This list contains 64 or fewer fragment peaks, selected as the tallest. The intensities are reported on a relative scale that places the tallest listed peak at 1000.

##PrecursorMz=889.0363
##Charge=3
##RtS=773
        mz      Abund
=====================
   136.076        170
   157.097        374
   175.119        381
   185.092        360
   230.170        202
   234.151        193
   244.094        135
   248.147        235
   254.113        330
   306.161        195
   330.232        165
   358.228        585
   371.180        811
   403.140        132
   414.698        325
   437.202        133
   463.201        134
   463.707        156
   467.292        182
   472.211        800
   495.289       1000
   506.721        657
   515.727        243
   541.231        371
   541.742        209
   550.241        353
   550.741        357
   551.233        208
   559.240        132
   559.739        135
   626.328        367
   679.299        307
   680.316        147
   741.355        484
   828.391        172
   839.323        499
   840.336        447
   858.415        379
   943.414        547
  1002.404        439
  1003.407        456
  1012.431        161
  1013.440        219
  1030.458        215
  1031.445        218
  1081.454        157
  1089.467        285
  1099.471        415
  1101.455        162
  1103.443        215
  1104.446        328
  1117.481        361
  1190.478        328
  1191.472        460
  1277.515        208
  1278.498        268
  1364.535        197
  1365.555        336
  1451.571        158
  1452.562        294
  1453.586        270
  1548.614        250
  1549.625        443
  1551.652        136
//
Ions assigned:
- y1, 175.119
- y2, 306.161
- y3, 437.202
- y5, 679.299
- y6, 839.323
- y7, 1002.404
- y8, 1103.443
- y9, 1190.478
- y10, 1277.515
- y11, 1364.535
- y12, 1451.571
- y13, 1548.614
- b1, 358.228
- b2, 495.289
- b2++, 248.147
- b3, 626.328
- b4, 741.355
- b4++, 371.180
- b5, 828.391
- b5++, 414.698
- b6, 943.414
- b6++, 472.211
- b7, 1030.458
- b7++, 515.727
- b8, 1117.481
- b8++, 559.240
- b6-H2O++, 463.201
- b7-H2O, 1012.431
- b7-H2O++, 506.721
- b8-H2O, 1099.471
- b8-H2O++, 550.241
- a1, 330.232
- a2, 467.292
- internal SP-CO, 157.097
- internal SP, 185.092
- internal C(+57.02)NQ, 403.140
- imm Y, 136.076
- tag ion, 230.170
- b6-H2O++ isotope, 463.707
- b8-H2O++ isotope, 550.741
- b8++ isotope, 559.739
- y7 isotope, 1003.407
- y9 isotope, 1191.472
- y13 isotope, 1549.625
Likeliest peptide: (+229.16)-QHMDSDSSPSSSSTYC(+57.02)NQMMR
Estimated confidence: very strong, 99%
Elemental formula: C101[13C]4H166N31[15N]O41S4
Theoretical neutral mass: 2664.0876 Da
Mass error: -0.2 ppm
Matched intensity: 75%
Bonds covered: 19 of 20
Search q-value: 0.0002
Protein match: Ribonuclease pancreatic (RNASE1, P07998)
Neutral mass: 2664.087 Da
Order taken from the database: N17-Q18

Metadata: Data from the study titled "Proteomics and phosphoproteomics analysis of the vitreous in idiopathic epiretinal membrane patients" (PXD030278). Sample: Homo sapiens. Sample details: material: vitreous humor. Digestion protease: trypsin. How were the spectra acquired? On Orbitrap Exploris 480, using HCD.